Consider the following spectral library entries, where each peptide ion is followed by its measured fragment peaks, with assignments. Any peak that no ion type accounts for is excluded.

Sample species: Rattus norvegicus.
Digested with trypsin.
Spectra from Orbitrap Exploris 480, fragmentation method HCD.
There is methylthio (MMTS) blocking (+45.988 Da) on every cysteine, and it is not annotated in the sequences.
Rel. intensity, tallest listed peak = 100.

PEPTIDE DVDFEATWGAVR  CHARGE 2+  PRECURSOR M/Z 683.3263
120.081;21 "F immonium", 159.092;6 "W immonium",
175.119;16 "y1", 187.108;100 "a2",
215.102;45 "b2", 235.108;27 "int DF-28",
249.125;4 "int FE-28", 263.102;16 "int DF",
274.188;6 "y2", 277.118;7 "int FE",
312.118;3 "b3-18", 330.129;56 "b3",
345.226;6 "y3", 392.145;9 "int DFE",
402.246;31 "y4", 463.184;5 "int DFEA",
477.201;7 "b4", 588.325;33 "y5",
606.243;4 "b5", 689.373;51 "y6",
760.411;79 "y7", 889.452;69 "y8",
1036.520;37 "y9", 1151.548;60 "y10"
P(correct): 99%

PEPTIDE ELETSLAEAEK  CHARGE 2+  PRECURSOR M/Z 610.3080
129.102;98 "y1-18", 130.086;16 "y1-17",
147.113;41 "y1", 157.133;9 "int LA-28",
185.128;9 "int LA", 189.087;9 "int TS",
201.086;9 "int AE", 201.122;11 "int SL",
213.086;10 "int ET-18", 215.139;100 "a2",
225.124;31 "b2-18", 231.097;10 "int ET",
243.133;36 "b2", 258.145;10 "y2-18",
276.156;14 "y2", 347.191;24 "y3",
354.162;15 "b3-18", 373.206;12 "int TSLA",
455.214;11 "b4-18", 476.237;22 "y4",
547.273;61 "y5", 660.356;43 "y6",
747.387;65 "y7", 848.438;77 "y8",
959.476;25 "y9-18", 977.480;62 "y9"
P(correct): 99%

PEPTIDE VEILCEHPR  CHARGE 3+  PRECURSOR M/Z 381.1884
110.071;76 "H immonium", 158.093;7 "y1-17",
175.119;33 "y1", 199.180;32 "int IL-28",
201.123;55 "a2", 215.139;49 "int EI-28",
227.175;14 "int IL", 229.118;29 "b2",
243.134;15 "int EI", 272.172;38 "y2",
344.137;13 "y5^2", 400.680;24 "y6^2",
409.231;25 "y3", 512.742;6 "y8-18^2",
538.271;24 "y4", 687.270;100 "y5",
800.354;67 "y6"
P(correct): 99%